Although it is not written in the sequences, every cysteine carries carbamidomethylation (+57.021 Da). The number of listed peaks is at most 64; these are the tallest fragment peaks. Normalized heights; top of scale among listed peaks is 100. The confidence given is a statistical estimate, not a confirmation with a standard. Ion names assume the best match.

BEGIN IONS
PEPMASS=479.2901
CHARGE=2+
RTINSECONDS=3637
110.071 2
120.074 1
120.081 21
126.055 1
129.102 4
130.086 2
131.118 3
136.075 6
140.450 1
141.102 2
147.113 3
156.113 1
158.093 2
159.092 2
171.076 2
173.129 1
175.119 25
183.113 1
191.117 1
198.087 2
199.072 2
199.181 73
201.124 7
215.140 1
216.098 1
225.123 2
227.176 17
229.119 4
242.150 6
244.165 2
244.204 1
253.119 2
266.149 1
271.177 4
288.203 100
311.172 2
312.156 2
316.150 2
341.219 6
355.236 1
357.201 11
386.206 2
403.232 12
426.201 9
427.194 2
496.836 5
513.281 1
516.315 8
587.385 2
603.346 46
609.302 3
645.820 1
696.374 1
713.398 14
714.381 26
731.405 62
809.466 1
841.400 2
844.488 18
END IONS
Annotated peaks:
y1 +R	175.12
y2 +I	288.20
y3 +D	403.23
y4 +L	516.32
y5 +S	603.35
y6 +Q	731.41
y7 +L	844.49
b2 +LL	227.18
b3 +Q	355.24
y1-NH3	158.09
y2-NH3	271.18
y3-NH3	386.21
y6-H2O	713.40
y6-NH3	714.38
y6-H2O++	357.20
a2	199.18
internal SL-CO	173.13
internal SL-H2O	183.11
internal QS-H2O	198.09
internal SL	201.12
internal QS	216.10
internal LD	229.12
internal LQ	242.15
internal SLD	316.15
Candidates:
1. LLQSLDIR: firm
Mods: none; Molecular formula: C42H76N12O13; Theoretical neutral mass: 956.5655 Da; Intensity explained: 81%; Backbone bonds with an ion: 7 of 7; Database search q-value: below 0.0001; Protein match: Proton pump-interactor 1 (LOC101256399, A0A3Q7HEM1); Species: Solanum lycopersicum; Precursor neutral mass: 956.566 Da

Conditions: Source organism: Solanum lycopersicum. The protease here was trypsin. Note that the instrument was Q Exactive.